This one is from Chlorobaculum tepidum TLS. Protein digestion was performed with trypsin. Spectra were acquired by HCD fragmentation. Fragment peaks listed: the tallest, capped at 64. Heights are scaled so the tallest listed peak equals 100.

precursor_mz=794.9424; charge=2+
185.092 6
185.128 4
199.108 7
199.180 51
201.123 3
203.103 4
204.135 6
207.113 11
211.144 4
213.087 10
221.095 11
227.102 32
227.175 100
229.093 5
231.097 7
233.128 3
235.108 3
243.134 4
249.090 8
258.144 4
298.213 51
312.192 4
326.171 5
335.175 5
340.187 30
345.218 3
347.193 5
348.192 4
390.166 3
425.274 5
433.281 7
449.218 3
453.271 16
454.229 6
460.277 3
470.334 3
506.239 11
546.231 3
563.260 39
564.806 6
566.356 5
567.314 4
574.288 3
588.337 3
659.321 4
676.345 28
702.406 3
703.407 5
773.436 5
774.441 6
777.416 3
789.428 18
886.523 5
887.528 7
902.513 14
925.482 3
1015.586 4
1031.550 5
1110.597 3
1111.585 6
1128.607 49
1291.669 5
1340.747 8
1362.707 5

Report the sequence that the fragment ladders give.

Charge 2+ and m/z 794.9424 put the neutral mass of the precursor at 1587.870 Da.

Beginning at water plus a proton (19.018), read the y ions from the C-terminus:
y2 204.135: +185.117 = a mass that would fit G + K
y3 335.175: +131.040 = M
y4 449.218: +114.043 = N
y5 506.239: +57.021 = G
y6 563.260: +57.021 = G
y7 676.345: +113.085 = L/I
y8 789.428: +113.083 = L/I
y9 902.513: +113.085 = L/I
y10 1031.550: +129.037 = E
y11 1128.607: +97.057 = P
y12 1291.669: +163.062 = Y
y13 1362.707: +71.038 = A
Last y -> MH+ (whole peptide): 226.17 = a mass that would fit L/I + L/I

Reading the b ions from the N-terminus, with a proton (1.007) as the start:
b2 227.175: +226.168 = a mass that would fit L/I + L/I
b3 298.213: +71.038 = A

So far the sequence reads [226.168 Da]AYPELLLGGNM[185.117 Da], with masses in place of the unread parts. L stands for leucine or isoleucine, which have the same mass.

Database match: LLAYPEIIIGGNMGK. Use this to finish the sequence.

LL accounts for the 226.168 gap (calc. 226.168).
GK accounts for the 185.117 gap (calc. 185.116).
Total: 1587.869 Da calculated, 1587.870 Da from the precursor.

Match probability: 99%
Interpreted peaks: int LA at 185.128; int PE-CO at 199.108; a2 at 199.180; y2 at 204.135; int AY-CO at 207.113; int PE at 227.102; b2 at 227.175; int GGN at 229.093; int AY at 235.108; int EI at 243.134; b3 at 298.213; y3 at 335.175; int PEI at 340.187; int LAY at 348.192; int YPE at 390.166; y4 at 449.218; int PEII at 453.271; y5 at 506.239; y6-NH3 at 546.231; y6 at 563.260; y11++ at 564.806; int PEIII at 566.356; y7-NH3 at 659.321; y7 at 676.345; y8 at 789.428; y9 at 902.513; y10 at 1031.550; y11-H2O at 1110.597; y11-NH3 at 1111.585; y11 at 1128.607; y12 at 1291.669; y13 at 1362.707